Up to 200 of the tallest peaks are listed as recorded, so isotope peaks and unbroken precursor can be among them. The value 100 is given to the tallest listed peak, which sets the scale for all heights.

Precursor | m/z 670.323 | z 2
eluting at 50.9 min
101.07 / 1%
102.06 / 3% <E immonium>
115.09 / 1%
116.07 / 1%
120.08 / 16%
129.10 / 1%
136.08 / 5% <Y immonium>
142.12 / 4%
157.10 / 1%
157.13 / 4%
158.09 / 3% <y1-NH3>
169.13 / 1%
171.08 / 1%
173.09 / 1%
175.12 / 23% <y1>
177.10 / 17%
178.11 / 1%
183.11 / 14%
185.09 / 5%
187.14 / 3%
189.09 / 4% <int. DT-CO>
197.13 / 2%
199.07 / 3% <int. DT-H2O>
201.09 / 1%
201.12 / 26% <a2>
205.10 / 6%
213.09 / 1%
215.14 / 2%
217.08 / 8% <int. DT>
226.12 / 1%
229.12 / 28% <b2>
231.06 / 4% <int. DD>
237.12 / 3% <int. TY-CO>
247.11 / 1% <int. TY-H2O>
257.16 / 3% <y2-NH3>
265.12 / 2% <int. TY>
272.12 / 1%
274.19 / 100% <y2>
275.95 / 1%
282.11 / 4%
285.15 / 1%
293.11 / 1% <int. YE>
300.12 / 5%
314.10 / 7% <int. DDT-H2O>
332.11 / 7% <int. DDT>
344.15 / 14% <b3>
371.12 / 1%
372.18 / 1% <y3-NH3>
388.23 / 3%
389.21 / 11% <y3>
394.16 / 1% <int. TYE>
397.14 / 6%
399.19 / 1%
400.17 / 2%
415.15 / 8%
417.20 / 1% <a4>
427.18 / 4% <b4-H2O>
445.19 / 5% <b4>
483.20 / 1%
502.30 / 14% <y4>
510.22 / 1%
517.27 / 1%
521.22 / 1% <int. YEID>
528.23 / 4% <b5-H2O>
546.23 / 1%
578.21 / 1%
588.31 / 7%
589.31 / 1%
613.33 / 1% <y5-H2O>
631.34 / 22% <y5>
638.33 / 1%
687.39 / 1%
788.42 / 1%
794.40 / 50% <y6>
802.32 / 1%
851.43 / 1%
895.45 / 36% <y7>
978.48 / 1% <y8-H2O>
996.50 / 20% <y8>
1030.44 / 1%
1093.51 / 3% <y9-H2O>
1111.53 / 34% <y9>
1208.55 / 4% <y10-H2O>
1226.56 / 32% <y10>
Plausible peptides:
1) IDDTTYEIDVR	99%
Calculated monoisotopic mass: 1338.6303 Da; Intensity explained: 78%; Bond coverage: 10 of 10; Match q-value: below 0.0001; Observed mass: 1338.631 Da; Order taken from the database: none

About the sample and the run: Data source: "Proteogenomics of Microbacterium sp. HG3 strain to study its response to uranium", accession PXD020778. Sample from Microbacterium sp. Sample conditions: strain: HG3. Protein digestion was performed with trypsin. Recorded on Q Exactive HF.